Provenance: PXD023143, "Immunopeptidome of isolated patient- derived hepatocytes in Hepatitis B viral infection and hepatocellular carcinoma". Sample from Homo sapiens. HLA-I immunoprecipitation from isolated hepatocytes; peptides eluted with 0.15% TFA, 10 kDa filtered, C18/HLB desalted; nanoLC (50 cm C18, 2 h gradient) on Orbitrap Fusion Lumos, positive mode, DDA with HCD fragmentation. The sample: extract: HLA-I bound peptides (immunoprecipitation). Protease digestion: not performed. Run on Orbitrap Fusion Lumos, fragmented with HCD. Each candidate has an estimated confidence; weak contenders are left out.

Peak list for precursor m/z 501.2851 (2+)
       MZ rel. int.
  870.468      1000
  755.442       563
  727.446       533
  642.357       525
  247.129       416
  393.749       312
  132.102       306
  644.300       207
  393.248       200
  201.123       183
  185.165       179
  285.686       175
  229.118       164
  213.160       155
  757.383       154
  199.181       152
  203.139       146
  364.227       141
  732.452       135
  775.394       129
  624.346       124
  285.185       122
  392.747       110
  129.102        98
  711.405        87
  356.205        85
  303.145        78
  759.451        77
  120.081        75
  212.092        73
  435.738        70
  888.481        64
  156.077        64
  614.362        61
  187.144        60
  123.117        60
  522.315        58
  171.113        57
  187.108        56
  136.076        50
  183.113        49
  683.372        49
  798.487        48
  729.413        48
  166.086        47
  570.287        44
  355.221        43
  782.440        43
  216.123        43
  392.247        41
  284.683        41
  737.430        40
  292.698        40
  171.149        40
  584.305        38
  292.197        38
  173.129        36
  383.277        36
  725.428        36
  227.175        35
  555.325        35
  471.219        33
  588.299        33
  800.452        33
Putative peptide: LIRDGSIDL
Reliability: 0.99
Modifications: none; Formula: C43H76N12O15; Calculated mass: 1000.5553 Da; Cleavages seen: 7 of 8; Source protein: Carbamoyl-phosphate synthase [ammonia], mitochondrial (CPS1, P31327); Taxon: Homo sapiens; Order not fixed by the main ion series: D4-G5
Peaks accounted for:
y1	132.10
SI-CO internal	173.13
SI-H2O internal	183.11
a2	199.18
SI internal	201.12
b2	227.18
y2-H2O	229.12
y2	247.13
b3	383.28
b8 2+	435.74
b5	555.33
a6	614.36
b6-H2O	624.35
b6	642.36
a7	727.45
b7-H2O	737.43
b7	755.44
y7-H2O	757.38
y7	775.39
b8	870.47
y8	888.48